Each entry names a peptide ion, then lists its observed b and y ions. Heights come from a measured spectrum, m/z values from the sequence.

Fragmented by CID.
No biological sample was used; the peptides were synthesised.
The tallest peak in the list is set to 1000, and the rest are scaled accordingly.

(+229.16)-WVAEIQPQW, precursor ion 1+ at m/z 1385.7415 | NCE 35
956.540=1000 "b6"|715.398=420 "b4"|828.482=390 "b5"|1181.652=160 "b8"|586.355=100 "b3"|515.318=90 "b2"|416.250=40 "b1"|800.394=40 "y6"|1053.593=20 "b7"|430.208=10 "y3"|
558.267=10 "y4"

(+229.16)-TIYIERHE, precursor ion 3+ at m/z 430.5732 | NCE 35
571.830=1000 "b7^2+"|607.365=930 "b3"|570.263=910 "y4"|444.302=800 "b2"|503.300=470 "b6^2+"|683.347=390 "y5"|342.177=340 "y5^2+"|423.709=190 "y6^2+"|441.220=190 "y3"|221.114=140 "y3^2+"|
331.218=120 "b1"|148.060=100 "y1"|720.449=90 "b4"|849.492=90 "b5"|285.635=80 "y4^2+"|285.119=70 "y2"|480.251=40 "y7^2+"|846.410=20 "y6"

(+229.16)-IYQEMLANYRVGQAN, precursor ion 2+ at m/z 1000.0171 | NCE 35
933.990=1000 "b14^2+"|898.472=750 "b13^2+"|992.491=700 "y9"|763.419=540 "b4"|894.459=510 "b5"|756.398=370 "b10^2+"|1656.780=340 "y14"|1078.580=320 "b7"|634.376=260 "b3"|921.454=250 "y8"|
1007.543=250 "b6"|343.254=240 "b1"|1236.615=220 "y11"|1192.623=210 "b8"|506.318=180 "b2"|1105.575=180 "y10"|1365.658=180 "y12"|805.932=150 "b11^2+"|1355.687=150 "b9"|807.411=130 "y7"|
834.443=130 "b12^2+"|644.347=100 "y6"|1493.717=90 "y13"|828.894=60 "y14^2+"|683.333=50 "y12^2+"|1511.788=50 "b10"|747.362=40 "y13^2+"|488.246=30 "y5"|1667.878=30 "b12"|553.291=20 "y10^2+"|
1610.856=20 "b11"|461.230=10 "y8^2+"

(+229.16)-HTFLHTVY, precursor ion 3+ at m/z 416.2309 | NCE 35
533.306=1000 "b7^2+"|182.081=574 "y1"|483.772=574 "b6^2+"|316.674=368 "y5^2+"|433.248=177 "b5^2+"|367.229=132 "b1"|519.256=118 "y4"|281.150=88 "y2"|308.176=74 "b3^2+"|234.642=59 "b2^2+"|
632.340=59 "y5"|440.732=44 "y7^2+"|382.197=29 "y3"|468.277=29 "b2"|728.429=29 "b4"|615.345=15 "b3"

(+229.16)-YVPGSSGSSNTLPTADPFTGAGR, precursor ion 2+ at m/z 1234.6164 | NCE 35
705.368=1000 "y7"|1763.865=620 "b16"|1202.616=610 "y12"|1976.931=260 "y21"|1089.532=250 "y11"|1379.700=210 "b12"|492.302=140 "b2"|393.234=70 "b1"|1648.838=70 "b15"|820.395=50 "y8"|
988.969=50 "y21^2+"|1165.569=40 "b10"|1266.616=40 "b11"|733.408=30 "b5"|891.432=30 "y9"|1038.503=30 "y22^2+"|1303.664=30 "y13"|940.443=20 "y20^2+"|964.494=20 "b8"|992.480=20 "y10"|
1051.526=20 "b9"|1417.707=20 "y14"|1504.739=20 "y15"|1577.801=20 "b14"|1735.825=20 "y18"|1822.857=20 "y19"|461.247=10 "y5"|601.812=10 "y12^2+"|646.376=10 "b4"|796.389=10 "y16^2+"|
868.416=10 "y18^2+"|877.462=10 "b7"|1591.771=10 "y16"

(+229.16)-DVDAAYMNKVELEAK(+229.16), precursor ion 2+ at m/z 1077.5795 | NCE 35
1045.646=1000 "y7"|559.292=290 "b3"|1595.866=230 "y12"|447.313=60 "y2"|689.440=60 "y4"|376.276=50 "y1"|345.197=40 "b1"|1778.883=40 "b14"|444.266=30 "b2"|1707.846=30 "b13"|
1710.893=30 "y13"|1465.719=20 "b11"|1578.803=20 "b12"|1809.962=20 "y14"|576.355=10 "y3"|762.918=10 "y11^2+"

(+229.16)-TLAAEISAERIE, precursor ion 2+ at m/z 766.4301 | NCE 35
636.361=1000 "b10^2+"|692.904=890 "b11^2+"|715.419=470 "b5"|817.441=290 "y7"|1201.642=200 "y11"|586.376=190 "b4"|1088.558=190 "y10"|1017.521=180 "y9"|515.339=160 "b3"|444.302=140 "b2"|
828.503=140 "b6"|704.357=130 "y6"|915.535=130 "b7"|1115.615=120 "b9"|331.218=100 "b1"|417.246=100 "y3"|601.325=90 "y11^2+"|946.484=90 "y8"|617.325=70 "y5"|986.572=70 "b8"|
544.783=60 "y10^2+"|546.288=40 "y4"|473.746=20 "y8^2+"|1271.716=20 "b10"|261.145=10 "y2"|409.224=10 "y7^2+"|509.264=10 "y9^2+"

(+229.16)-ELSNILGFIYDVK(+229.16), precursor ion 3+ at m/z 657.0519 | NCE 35
376.276=1000 "y1"|753.434=831 "y4"|590.371=468 "y3"|475.344=364 "y2"|1103.630=234 "b8"|377.221=195 "y4^2+"|956.561=156 "b7"|786.456=104 "b5"|866.518=104 "y5"|899.540=104 "b6"|
648.892=65 "y9^2+"|433.763=52 "y5^2+"|535.808=52 "y7^2+"|592.350=52 "y8^2+"|749.429=52 "y11^2+"|507.297=39 "y6^2+"|1070.608=39 "y7"|1216.714=39 "b9"|673.372=26 "b4"|359.213=13 "b1"|
472.297=13 "b2"|559.329=13 "b3"|1494.804=13 "b11"

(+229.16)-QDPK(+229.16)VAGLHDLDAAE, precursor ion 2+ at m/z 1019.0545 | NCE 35
874.491=1000 "b12^2+"|473.256=630 "b2"|760.435=570 "b10^2+"|945.528=530 "b14^2+"|1564.853=520 "y13"|910.009=290 "b13^2+"|816.977=170 "b11^2+"|702.922=100 "b9^2+"|940.437=80 "y9"|1097.672=80 "b6"|
634.392=70 "b8^2+"|770.332=70 "y7"|927.566=70 "b4"|1267.777=70 "b8"|840.444=60 "y14^2+"|358.229=50 "b1"|577.850=50 "b7^2+"|782.930=40 "y13^2+"|1026.635=30 "b5"|734.404=20 "y12^2+"|
883.416=20 "y8"|1110.543=20 "y11"|1154.693=20 "b7"|1679.880=20 "y14"|442.211=10 "y8^2+"|470.722=10 "y9^2+"|570.308=10 "b3"|633.273=10 "y6"|1404.836=10 "b9"|1467.800=10 "y12"

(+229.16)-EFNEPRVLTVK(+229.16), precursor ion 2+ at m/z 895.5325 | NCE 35
1041.698=1000 "y7"|749.367=790 "b4"|716.430=730 "y10^2+"|521.353=500 "y7^2+"|376.276=210 "y1"|620.324=190 "b3"|576.392=120 "y3"|788.544=120 "y5"|1414.789=120 "b10"|689.476=100 "y4"|
359.213=90 "b1"|1431.852=80 "y10"|707.898=70 "b10^2+"|475.344=60 "y2"|1002.521=60 "b6"|506.281=50 "b2"|658.364=40 "b9^2+"|1170.741=40 "y8"|1214.673=40 "b8"|1284.784=40 "y9"|
585.874=30 "y8^2+"|642.896=30 "y9^2+"|1101.589=30 "b7"|1315.721=30 "b9"|944.645=20 "y6"|846.419=10 "b5"

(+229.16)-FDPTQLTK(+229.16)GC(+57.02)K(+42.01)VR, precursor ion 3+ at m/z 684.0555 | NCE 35
779.951=1000 "y11^2+"|492.266=730 "b2"|888.990=120 "b11^2+"|837.464=100 "y12^2+"|938.524=100 "b12^2+"|377.239=60 "b1"|661.345=60 "y5"|695.411=60 "b8^2+"|616.871=50 "y8^2+"|818.425=40 "b5"|
560.329=30 "y7^2+"|803.937=30 "b10^2+"|1119.651=30 "y7"|509.805=20 "y6^2+"|723.922=20 "b9^2+"|731.424=20 "y10^2+"|931.509=20 "b6"|1018.603=20 "y6"|444.293=10 "y3"|604.324=10 "y4"|
690.366=10 "b4"|1232.735=10 "y8"

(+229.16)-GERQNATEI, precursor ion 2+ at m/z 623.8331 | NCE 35
558.286=1000 "b8^2+"|493.764=180 "b7^2+"|831.432=140 "y7"|416.234=110 "b2"|407.722=70 "b5^2+"|443.241=60 "b6^2+"|572.335=50 "b3"|885.474=50 "b6"|986.522=40 "b7"|350.701=30 "b4^2+"|
1115.564=30 "b8"|362.192=20 "y3"|700.394=20 "b4"|814.437=20 "b5"|287.192=10 "b1"|433.229=10 "y4"|480.741=10 "y8^2+"|547.272=10 "y5"|960.474=10 "y8"

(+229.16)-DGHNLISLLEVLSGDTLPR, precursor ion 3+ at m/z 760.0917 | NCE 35
661.369=1000 "b10^2+"|1004.052=820 "b17^2+"|658.352=740 "y6"|710.904=700 "b11^2+"|810.962=610 "b13^2+"|947.510=580 "b16^2+"|745.384=370 "y7"|272.172=330 "y2"|596.848=210 "b9^2+"|896.986=180 "b15^2+"|
601.330=170 "y5"|858.468=170 "y8"|385.256=150 "y3"|767.446=140 "b12^2+"|939.028=110 "y17^2+"|486.303=90 "y4"|540.306=70 "b8^2+"|957.536=70 "y9"|1086.579=70 "y10"|839.472=60 "b14^2+"|
440.248=50 "b6^2+"|383.706=40 "b5^2+"|879.489=40 "b6"|483.764=30 "b7^2+"|327.164=20 "b4^2+"|1052.578=20 "b18^2+"|1079.605=20 "b8"|1199.663=20 "y11"|539.278=10 "b3"|766.405=10 "b5"|
1192.689=10 "b9"

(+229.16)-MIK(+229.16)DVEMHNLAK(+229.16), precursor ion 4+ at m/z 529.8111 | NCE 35
519.616=1000 "b9^3+"|587.849=820 "b6^2+"|447.313=510 "y2"|557.310=500 "b10^3+"|653.369=400 "b7^2+"|481.602=380 "b8^3+"|560.397=240 "y3"|376.276=210 "y1"|474.295=200 "b2"|674.440=200 "y4"|
471.773=180 "y6^2+"|721.899=180 "b8^2+"|406.253=70 "y5^2+"|548.317=60 "y10^3+"|585.829=50 "y8^2+"|523.328=30 "b5^2+"|416.280=10 "b3^2+"|643.342=10 "y9^2+"|778.920=10 "b9^2+"